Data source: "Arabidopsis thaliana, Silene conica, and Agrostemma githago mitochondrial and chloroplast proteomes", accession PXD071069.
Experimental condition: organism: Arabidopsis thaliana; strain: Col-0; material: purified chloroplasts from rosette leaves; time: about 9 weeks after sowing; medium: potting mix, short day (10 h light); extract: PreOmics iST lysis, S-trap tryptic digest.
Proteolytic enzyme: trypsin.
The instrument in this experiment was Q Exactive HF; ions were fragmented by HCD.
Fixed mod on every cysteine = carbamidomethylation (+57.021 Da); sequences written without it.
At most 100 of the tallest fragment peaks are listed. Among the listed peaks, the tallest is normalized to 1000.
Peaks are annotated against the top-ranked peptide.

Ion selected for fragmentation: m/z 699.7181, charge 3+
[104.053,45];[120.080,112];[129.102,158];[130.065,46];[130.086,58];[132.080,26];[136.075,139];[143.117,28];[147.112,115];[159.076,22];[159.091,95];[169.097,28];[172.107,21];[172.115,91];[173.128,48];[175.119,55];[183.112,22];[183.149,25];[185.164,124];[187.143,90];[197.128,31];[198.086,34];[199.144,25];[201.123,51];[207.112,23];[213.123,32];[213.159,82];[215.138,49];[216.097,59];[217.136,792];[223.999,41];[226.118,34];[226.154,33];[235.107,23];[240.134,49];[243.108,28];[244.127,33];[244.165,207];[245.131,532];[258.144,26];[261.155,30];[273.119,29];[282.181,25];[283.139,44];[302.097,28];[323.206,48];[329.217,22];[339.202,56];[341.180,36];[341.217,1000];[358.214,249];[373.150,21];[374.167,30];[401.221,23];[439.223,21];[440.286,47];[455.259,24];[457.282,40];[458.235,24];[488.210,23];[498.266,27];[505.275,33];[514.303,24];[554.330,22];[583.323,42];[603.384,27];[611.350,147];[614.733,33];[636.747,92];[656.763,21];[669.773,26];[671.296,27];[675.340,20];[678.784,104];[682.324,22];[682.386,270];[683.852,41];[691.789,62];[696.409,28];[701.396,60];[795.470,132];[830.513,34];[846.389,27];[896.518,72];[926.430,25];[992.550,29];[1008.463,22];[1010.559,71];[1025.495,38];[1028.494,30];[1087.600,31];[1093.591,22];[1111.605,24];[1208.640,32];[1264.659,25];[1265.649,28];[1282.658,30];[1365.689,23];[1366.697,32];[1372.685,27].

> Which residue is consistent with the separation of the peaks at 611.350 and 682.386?
The peaks are 71.036 apart, matching alanine (A) with residue mass 71.037.

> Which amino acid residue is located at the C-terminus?
K = lysine.

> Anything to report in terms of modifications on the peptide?
None to report.

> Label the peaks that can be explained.
104.05 [M immonium]; 129.10 [y1-H2O]; 130.09 [y1-NH3]; 147.11 [y1]; 159.08 [internal TG]; 173.13 [internal SI-CO]; 183.11 [internal SI-H2O]; 185.16 [internal IV-CO]; 187.14 [internal IT-CO]; 197.13 [internal VP]; 198.09 [internal NT-H2O]; 201.12 [internal SI]; 213.16 [internal IV]; 215.14 [internal IT]; 216.10 [internal NT]; 217.14 [a2]; 226.12 [internal VGS-H2O]; 226.15 [y2-H2O]; 240.13 [internal GSI-H2O]; 243.11 [internal AGN]; 244.13 [internal VGS]; 244.17 [y2]; 245.13 [b2]; 258.14 [internal GSI]; 273.12 [internal TGN]; 323.21 [y3-H2O]; 341.22 [y3]; 358.21 [b3]; 374.17 [internal TGNT]; 440.29 [y4]; 457.28 [b4]; 514.30 [b5]; 554.33 [y5]; 583.32 [b6-H2O]; 611.35 [y6]; 682.39 [y7]; 683.85 [y14-NH3(2+)]; 696.41 [b7-H2O]; 795.47 [y8]; 896.52 [y9]; 992.55 [y10-H2O]; 1010.56 [y10]; 1093.59 [y11-H2O]; 1111.61 [y11]; 1264.66 [y13-H2O]; 1265.65 [y13-NH3]; 1366.70 [y14-NH3]

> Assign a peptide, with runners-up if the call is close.
MIIVGSITGNTNTLAGNVPPK (almost certain, 99%)